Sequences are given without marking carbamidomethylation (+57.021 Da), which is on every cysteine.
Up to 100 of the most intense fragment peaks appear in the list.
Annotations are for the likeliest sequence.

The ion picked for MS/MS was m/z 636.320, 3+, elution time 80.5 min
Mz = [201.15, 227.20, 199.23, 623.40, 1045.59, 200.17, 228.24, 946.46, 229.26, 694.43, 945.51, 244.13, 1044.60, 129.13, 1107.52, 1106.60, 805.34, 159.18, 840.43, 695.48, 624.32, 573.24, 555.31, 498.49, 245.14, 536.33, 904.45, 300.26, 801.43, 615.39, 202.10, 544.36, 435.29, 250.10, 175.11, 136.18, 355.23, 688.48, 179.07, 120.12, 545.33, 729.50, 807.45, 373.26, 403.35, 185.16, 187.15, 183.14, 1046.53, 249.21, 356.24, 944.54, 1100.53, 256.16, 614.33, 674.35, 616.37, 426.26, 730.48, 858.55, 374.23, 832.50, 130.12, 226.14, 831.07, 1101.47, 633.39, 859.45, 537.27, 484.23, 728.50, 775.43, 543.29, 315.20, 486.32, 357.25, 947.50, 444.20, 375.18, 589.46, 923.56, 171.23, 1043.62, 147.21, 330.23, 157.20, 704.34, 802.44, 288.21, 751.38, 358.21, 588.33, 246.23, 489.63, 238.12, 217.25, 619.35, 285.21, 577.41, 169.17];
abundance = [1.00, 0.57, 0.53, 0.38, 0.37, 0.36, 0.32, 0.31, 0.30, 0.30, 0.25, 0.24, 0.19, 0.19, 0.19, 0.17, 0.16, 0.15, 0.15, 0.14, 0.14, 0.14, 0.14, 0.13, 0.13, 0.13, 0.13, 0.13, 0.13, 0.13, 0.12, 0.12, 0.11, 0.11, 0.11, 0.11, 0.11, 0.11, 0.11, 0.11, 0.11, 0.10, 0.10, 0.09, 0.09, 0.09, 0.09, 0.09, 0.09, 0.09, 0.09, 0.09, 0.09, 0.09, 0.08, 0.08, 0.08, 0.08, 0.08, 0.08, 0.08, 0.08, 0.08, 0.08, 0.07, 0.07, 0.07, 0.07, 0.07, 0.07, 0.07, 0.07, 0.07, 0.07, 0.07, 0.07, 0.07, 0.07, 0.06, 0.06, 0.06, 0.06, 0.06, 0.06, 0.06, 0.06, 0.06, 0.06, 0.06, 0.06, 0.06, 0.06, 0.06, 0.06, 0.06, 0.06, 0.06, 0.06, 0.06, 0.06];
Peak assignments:
201.15 → a2
623.40 → y5
694.43 → y6
1106.60 → y10
695.48 → y6 isotope
624.32 → y5 isotope
536.33 → y4
801.43 → b7
435.29 → y3
175.11 → y1
120.12 → F immonium
807.45 → y7
1100.53 → b10
1101.47 → b10 isotope
775.43 → y14++
589.46 → y11++
330.23 → a3
157.20 → y1-H2O
802.44 → b7 isotope
288.21 → y2
Proposed sequence: DIEEDKAPSDLASTFLR (99%)
Modifications: none
Formula: C82H131N21O31
Bond coverage: 10 of 16
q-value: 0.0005
Precursor neutral mass: 1905.938 Da

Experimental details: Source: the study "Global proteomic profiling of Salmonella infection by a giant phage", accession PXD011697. The sample was obtained from Salmonella phage SPN3US. Recorded for this sample: material: cells; medium: M9CA medium with glucose. enzyme=trypsin. Which instrument? Orbitrap Fusion Lumos. MS2 resolution: low (0.5 m/z tolerance).